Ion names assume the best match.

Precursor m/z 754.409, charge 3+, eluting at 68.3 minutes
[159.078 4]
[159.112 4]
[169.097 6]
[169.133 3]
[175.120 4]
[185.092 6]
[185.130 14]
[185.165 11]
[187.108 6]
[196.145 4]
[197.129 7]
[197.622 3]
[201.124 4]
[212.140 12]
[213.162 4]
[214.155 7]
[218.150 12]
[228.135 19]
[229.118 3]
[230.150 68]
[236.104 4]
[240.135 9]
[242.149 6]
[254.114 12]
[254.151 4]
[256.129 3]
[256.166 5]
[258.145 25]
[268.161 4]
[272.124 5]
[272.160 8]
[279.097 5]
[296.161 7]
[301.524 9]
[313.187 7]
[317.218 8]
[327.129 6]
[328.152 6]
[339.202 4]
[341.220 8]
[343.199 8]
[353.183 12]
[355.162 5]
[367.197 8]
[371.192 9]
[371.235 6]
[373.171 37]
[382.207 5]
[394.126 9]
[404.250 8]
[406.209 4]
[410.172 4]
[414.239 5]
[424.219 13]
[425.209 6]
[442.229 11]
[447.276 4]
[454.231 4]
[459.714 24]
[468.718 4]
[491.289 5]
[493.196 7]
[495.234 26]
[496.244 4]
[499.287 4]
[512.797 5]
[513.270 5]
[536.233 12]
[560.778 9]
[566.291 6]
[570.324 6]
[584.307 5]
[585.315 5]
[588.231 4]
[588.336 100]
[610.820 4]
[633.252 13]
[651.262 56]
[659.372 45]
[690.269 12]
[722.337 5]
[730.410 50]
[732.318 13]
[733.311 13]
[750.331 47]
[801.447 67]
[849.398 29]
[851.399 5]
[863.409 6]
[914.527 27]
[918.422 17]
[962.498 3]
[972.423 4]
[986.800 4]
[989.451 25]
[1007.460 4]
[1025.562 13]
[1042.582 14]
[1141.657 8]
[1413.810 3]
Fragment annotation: 218.150 is y2 +AK, 317.218 is y3 +V, 159.112 is y3^2, 404.250 is y4 +S, 588.336 is y6 +PS, 659.372 is y7 +A, 730.410 is y8 +A, 801.447 is y9 +A, 914.527 is y10 +L, 1042.582 is y11 +Q, 1141.657 is y12 +V, 258.145 is b2 +(+57.02)-SL, 373.171 is b3 +D, 536.233 is b4 +Y, 651.262 is b5 +D, 750.331 is b6 +V, 849.398 is b7 +V, 1007.460 is b9 +SA, 201.124 is y2-NH3, 570.324 is y6-H2O, 1025.562 is y11-NH3, 512.797 is y11-H2O^2, 240.135 is b2-H2O, 355.162 is b3-H2O, 633.252 is b5-H2O, 732.318 is b6-H2O, 918.422 is b8-H2O, 989.451 is b9-H2O, 230.150 is a2, 722.337 is a6, 159.078 is int(SA), 169.097 is int(AP), 185.092 is int(PS), 185.130 is int(AL), 187.108 is int(VS), 214.155 is int(QL-CO), 228.135 is int(VQ), 229.118 is int(LD), 242.149 is int(QL), 254.114 is int(PSS-H2O), 254.151 is int(SAL-H2O), 256.129 is int(APS), 256.166 is int(LAA), 272.124 is int(PSS), 272.160 is int(SAL), 279.097 is int(DY), 313.187 is int(QLA), 341.220 is int(LVQ), 371.192 is int(PSSV), 394.126 is int(DYD), 442.229 is int(PSSVA), 493.196 is int(DYDV)
Candidate: (+57.02)-SLDYDVVSALVQLAAAPSSVAK (0.75)
Precursor neutral mass: 2260.205 Da

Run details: The sample originates from Streptomyces peucetius subsp. caesius. Proteolytic enzyme: trypsin. Mass spectrometer: Q Exactive HF. Fragmentation method: HCD.